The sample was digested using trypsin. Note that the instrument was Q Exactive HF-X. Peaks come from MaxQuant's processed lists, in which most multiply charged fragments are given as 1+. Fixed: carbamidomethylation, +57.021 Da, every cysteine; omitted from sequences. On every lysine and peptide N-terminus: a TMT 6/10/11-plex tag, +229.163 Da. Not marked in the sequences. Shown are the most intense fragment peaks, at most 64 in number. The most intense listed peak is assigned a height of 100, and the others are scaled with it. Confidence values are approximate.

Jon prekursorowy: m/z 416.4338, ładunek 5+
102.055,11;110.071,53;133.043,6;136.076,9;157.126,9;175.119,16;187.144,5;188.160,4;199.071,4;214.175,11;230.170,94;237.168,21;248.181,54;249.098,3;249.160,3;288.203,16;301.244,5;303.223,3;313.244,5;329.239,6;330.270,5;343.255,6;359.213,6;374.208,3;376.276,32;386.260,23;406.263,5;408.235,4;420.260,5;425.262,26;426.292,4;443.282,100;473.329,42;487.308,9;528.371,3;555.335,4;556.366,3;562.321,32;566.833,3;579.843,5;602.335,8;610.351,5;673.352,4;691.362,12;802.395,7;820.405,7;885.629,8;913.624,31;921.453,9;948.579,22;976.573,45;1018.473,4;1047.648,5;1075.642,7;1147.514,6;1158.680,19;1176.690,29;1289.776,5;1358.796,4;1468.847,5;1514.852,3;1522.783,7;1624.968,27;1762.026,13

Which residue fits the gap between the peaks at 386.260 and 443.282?
Measured gap 57.022 versus residue mass 57.021: a match to glycine (G).

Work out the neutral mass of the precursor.
The calculation (m/z − 1.00728) × 5 returns 2077.133 Da.

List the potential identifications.
VGGIKEDTEEHHLR (prob. 99%)

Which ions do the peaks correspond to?
175.119 (y1); 288.203 (y2); 425.262 (y3); 562.321 (y4); 691.362 (y5); 820.405 (y6); 921.453 (y7); 1522.783 (y10); 329.239 (b1); 386.260 (b2); 443.282 (b3); 556.366 (b4); 913.624 (b5); 408.235 (y3-NH3); 673.352 (y5-H2O); 802.395 (y6-H2O); 1018.473 (y8-H2O); 1147.514 (y9-H2O); 301.244 (a1); 528.371 (a4); 885.629 (a5); 602.335 (internal KED); 102.055 (immonium E); 110.071 (immonium H); 230.170 (tag ion)